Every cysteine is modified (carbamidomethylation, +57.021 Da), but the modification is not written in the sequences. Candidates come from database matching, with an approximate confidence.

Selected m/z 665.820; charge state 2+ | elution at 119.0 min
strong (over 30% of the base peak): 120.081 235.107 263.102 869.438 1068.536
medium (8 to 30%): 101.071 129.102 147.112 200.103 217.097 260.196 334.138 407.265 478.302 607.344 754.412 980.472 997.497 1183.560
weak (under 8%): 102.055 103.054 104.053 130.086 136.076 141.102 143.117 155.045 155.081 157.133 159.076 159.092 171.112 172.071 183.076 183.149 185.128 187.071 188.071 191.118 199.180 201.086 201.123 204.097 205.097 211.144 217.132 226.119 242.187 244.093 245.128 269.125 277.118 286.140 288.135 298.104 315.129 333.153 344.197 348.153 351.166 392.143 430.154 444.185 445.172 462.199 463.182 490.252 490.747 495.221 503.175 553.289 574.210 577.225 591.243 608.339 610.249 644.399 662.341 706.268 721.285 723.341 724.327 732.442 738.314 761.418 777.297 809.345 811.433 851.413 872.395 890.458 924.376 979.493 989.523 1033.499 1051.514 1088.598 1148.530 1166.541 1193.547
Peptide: FDAQDFEAFLK (99%)
Mods: none
Cleavages seen: 10 of 10
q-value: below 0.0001
Source protein: DUF72 domain-containing protein (RL2396, Q1MGN3)
Location: 121-131
Organism: Rhizobium johnstonii
Observed mass: 1329.625 Da
Peak identities:
  120.081 F immonium
  263.102 b2
  869.438 y7
  1068.536 y9
  235.107 a2
  754.412 y6
  997.497 y8
  1183.560 y10
  147.112 y1
  334.138 b3
  980.472 y8-17
  478.302 y4
  200.103 int(AQ)
  260.196 y2
  407.265 y3
  607.344 y5
  101.071 Q immonium
  129.102 y1-18
  463.182 int(DFEA)
  315.129 int(DAQ)
  130.086 y1-17
  183.076 int(EA-18)
  1166.541 y10-17
  462.199 b4
  159.076 int(DA-28)
  187.071 int(DA)
  392.143 int(DFE)
  244.093 int(QD)
  348.153 int(FEA)
  1051.514 y9-17
  979.493 y8-18
  102.055 E immonium
  577.225 b5
  430.154 int(DAQD)
  924.376 b8
  445.172 b4-17
  495.221 int(FEAF)
  242.187 y2-18
  277.118 int(FE)
  201.086 int(EA)
  444.185 b4-18

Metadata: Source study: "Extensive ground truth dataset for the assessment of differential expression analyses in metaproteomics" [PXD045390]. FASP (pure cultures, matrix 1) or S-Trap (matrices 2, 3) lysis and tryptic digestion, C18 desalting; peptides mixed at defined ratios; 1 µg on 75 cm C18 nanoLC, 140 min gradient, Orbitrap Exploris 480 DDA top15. Proteins were digested with trypsin. Instrument used: Orbitrap Exploris 480. Fragmentation used: HCD.